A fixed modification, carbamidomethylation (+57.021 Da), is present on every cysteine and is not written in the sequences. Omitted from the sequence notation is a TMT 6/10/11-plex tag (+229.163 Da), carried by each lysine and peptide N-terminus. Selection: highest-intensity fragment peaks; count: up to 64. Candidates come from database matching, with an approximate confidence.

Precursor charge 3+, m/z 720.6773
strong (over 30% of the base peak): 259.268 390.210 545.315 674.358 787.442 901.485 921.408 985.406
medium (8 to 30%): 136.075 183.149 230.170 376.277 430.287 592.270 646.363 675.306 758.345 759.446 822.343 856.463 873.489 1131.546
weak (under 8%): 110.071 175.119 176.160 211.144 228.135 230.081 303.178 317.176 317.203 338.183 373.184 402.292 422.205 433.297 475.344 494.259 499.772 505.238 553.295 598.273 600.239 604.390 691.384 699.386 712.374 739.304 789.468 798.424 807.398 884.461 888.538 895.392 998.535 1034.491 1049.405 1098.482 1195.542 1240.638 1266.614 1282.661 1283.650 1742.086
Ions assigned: 136.075 = imm(Y), 175.119 = y1, 183.149 = int(PI-CO), 211.144 = int(PI), 228.135 = int(LN), 230.170 = cleaved tag, 303.178 = y3, 317.203 = b1, 373.184 = y4-NH3, 390.210 = y4, 402.292 = a2, 430.287 = b2, 505.238 = y5, 545.315 = b3, 592.270 = y6, 646.363 = a4, 674.358 = b4, 675.306 = y7-CH4SO, 739.304 = y7, 759.446 = a5, 787.442 = b5, 822.343 = y8-CH4SO, 873.489 = a6, 884.461 = b6-NH3, 901.485 = b6, 985.406 = y9-CH4SO, 998.535 = b7, 1049.405 = y9, 1195.542 = y11-CH4SO
Peptide call: SLDELNPIYM(+15.99)M(+15.99)SDSGAR - high, 99%
Molecular formula: C87[13C]4H147N22[15N]O33S2 | Bonds covered: 14 of 16 | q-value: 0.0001 | Organism: Bacillus subtilis | Observed mass: 2159.010 Da

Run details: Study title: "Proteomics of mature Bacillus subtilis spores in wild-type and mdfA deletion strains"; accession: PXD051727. Species sampled: Bacillus subtilis PY79. Conditions of this sample: strain: PY79; material: mature spores; extract: high pH reversed-phase peptide fraction; fraction: 3. Protease for the digest: trypsin. Recorded on Orbitrap Fusion.